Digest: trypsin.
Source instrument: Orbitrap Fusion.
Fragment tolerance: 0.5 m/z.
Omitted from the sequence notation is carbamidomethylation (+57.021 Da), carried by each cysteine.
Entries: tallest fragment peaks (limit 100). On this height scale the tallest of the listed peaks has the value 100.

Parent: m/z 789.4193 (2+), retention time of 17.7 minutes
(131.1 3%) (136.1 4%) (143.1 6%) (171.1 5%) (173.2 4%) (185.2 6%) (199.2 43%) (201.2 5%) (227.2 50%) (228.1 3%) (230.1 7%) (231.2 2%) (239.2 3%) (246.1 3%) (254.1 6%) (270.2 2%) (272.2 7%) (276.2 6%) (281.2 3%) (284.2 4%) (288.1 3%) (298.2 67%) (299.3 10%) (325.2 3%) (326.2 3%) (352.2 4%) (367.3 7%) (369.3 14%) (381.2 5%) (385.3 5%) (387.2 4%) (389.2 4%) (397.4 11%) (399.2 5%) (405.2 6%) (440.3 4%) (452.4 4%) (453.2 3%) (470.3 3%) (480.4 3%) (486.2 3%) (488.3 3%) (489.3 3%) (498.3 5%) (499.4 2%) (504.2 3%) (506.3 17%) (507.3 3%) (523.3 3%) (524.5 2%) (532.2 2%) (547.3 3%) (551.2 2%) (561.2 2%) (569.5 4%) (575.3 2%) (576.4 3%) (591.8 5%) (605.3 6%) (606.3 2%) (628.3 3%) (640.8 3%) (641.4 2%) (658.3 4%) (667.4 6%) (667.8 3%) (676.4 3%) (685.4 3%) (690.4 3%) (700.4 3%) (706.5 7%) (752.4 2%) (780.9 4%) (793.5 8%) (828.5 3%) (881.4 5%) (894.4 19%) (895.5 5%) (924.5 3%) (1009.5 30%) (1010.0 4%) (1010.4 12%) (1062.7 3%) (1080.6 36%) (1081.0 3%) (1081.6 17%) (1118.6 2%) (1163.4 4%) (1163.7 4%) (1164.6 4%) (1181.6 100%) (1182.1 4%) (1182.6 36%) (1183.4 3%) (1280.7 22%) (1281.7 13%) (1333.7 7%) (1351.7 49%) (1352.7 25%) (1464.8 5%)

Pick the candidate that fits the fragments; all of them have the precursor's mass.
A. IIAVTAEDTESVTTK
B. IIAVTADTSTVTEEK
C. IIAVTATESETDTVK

B

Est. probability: 99%
Matched peaks:
199.2 → a2
227.2 → b2
276.2 → y2
298.2 → b3
369.3 → a4
387.2 → y3-H2O
397.4 → b4
405.2 → y3
480.4 → b5-H2O
488.3 → y4-H2O
498.3 → b5
506.3 → y4
507.3 → y4 13C
569.5 → b6
605.3 → y5
606.3 → y5 13C
676.4 → y13²⁺
706.5 → y6
793.5 → y7
894.4 → y8
895.5 → y8 13C
1009.5 → y9
1080.6 → y10
1181.6 → y11
1280.7 → y12
1281.7 → y12 13C
1333.7 → y13-H2O
1351.7 → y13
1352.7 → y13 13C
1464.8 → y14